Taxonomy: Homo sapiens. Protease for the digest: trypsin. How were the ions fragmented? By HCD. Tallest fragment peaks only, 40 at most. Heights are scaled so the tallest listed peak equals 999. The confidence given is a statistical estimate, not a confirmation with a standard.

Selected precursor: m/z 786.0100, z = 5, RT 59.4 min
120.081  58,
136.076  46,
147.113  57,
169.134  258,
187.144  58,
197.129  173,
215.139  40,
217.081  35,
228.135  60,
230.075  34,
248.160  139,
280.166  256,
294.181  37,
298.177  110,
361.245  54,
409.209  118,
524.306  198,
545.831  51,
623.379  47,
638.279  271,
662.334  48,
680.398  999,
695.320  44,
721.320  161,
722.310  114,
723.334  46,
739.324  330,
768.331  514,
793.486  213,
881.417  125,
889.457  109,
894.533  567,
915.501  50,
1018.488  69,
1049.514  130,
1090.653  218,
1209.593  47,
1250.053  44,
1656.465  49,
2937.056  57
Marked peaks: 147.113 y1 | 248.160 y2 | 361.245 y3 | 524.306 y4 | 623.379 y5 | 680.398 y6 | 793.486 y7 | 894.533 y8 | 1090.653 y10 | 545.831 y10++ | 768.331 b6 | 881.417 b7 | 1209.593 b10 | 1049.514 b18++ | 169.134 int(PV-CO) | 187.144 int(IT-CO) | 197.129 int(PV) | 215.139 int(IT) | 217.081 int(DT) | 228.135 int(NL) | 230.075 int(DN) | 280.166 int(TPV-H2O) | 294.181 int(PPV) | 298.177 int(TPV) | 409.209 int(PPVD) | 638.279 int(PPVDND) | 120.081 Imm-F | 136.076 Imm-Y
Top candidate: REDYFGITNLVEHPAQLNPPVDNDTPVTLGVYLTK (good, 90%)
PTMs: none
Elemental formula: C177H273N45O56
Theoretical neutral mass: 3924.9898 Da
Error: +6.1 ppm
Taxon: Homo sapiens
Neutral mass: 3925.014 Da
Order not shown by the fragments: R1-G6, T8-L10, V11-N18, P19-T25, P26-V27